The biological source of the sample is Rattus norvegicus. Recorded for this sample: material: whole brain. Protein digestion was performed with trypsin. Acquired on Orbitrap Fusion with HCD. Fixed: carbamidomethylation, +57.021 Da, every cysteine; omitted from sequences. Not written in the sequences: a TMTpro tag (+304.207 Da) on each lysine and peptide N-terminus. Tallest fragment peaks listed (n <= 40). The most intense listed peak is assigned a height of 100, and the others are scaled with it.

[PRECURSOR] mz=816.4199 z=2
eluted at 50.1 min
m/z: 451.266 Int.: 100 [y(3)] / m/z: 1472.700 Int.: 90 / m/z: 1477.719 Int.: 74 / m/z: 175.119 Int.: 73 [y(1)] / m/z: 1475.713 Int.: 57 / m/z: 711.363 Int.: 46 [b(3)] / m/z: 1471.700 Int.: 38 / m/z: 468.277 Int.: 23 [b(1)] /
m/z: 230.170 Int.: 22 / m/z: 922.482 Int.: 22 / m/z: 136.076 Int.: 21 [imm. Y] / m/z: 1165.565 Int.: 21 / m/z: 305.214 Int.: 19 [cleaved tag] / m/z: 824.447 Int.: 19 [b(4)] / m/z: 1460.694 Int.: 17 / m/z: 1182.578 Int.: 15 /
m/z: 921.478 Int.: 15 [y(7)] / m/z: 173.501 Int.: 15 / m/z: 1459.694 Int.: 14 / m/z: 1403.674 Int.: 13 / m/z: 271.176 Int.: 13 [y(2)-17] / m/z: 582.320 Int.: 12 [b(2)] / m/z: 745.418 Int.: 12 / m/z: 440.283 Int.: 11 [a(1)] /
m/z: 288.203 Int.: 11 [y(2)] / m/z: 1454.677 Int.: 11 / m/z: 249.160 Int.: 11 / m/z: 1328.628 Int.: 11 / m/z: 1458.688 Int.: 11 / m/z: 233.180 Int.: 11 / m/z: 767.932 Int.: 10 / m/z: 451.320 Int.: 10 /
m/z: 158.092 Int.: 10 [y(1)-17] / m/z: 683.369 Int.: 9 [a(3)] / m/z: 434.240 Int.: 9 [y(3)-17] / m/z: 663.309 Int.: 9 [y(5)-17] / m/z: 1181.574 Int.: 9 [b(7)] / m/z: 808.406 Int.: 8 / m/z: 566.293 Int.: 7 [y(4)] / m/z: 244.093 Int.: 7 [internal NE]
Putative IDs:
1. YNEIQNDYLR	near certain
Modifications: only the fixed ones
Formula: C66[13C]7H111N17[15N]2O23
Theoretical neutral mass: 1630.8276 Da
Share of listed intensity explained: 46%
Backbone bonds with an ion: 8 of 9
Protein match: 1-phosphatidylinositol 4,5-bisphosphate phosphodiesterase beta-1 (Plcb1, P10687)
Taxon: Rattus norvegicus
Neutral mass: 1630.825 Da